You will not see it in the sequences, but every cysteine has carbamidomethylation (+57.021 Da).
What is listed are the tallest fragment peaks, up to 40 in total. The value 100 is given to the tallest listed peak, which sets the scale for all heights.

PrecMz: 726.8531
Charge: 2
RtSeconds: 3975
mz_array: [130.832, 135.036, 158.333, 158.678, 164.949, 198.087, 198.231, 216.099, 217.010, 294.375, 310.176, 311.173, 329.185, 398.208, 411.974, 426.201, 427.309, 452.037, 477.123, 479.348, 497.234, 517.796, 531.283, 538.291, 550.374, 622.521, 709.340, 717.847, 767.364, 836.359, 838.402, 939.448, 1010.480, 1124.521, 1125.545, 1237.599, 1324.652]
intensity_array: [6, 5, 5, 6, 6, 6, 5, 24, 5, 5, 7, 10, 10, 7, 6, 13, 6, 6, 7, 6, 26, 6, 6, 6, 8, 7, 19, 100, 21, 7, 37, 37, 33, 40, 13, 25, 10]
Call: QSLNATANDK(succ)YK - probable, 90%; QSLNATANDKYK(succ) - unlikely, 5%
Modifications: succinylation on K10; Calculated monoisotopic mass: 1451.6892 Da; Mass error: +1.7 ppm; Backbone bonds with an ion: 9 of 11; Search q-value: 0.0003; Protein: Dihydrolipoyllysine-residue acetyltransferase component of pyruvate dehydrogenase complex, mitochondrial (LAT1, P12695); Protein positions: 293-304; Protein's organism: Saccharomyces cerevisiae
Peak identities, taking the likeliest candidate:
198.09: b2-H2O+
216.10: b2+
310.18: y2+
311.17: b3-H2O+
329.19: b3+
426.20: b4-NH3+
497.23: b5-NH3+
538.29: y3+
717.85: p-H2O++
767.36: y5+
838.40: y6+
939.45: y7+
1010.48: y8+
1124.52: y9+
1125.55: b10-H2O+
1237.60: y10+
1324.65: y11+

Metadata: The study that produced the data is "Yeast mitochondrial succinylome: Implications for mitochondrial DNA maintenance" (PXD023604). Sample organism: Saccharomyces cerevisiae. Digestion enzyme: trypsin. Tandem mass spectra were obtained on LTQ Orbitrap Elite by means of HCD fragmentation.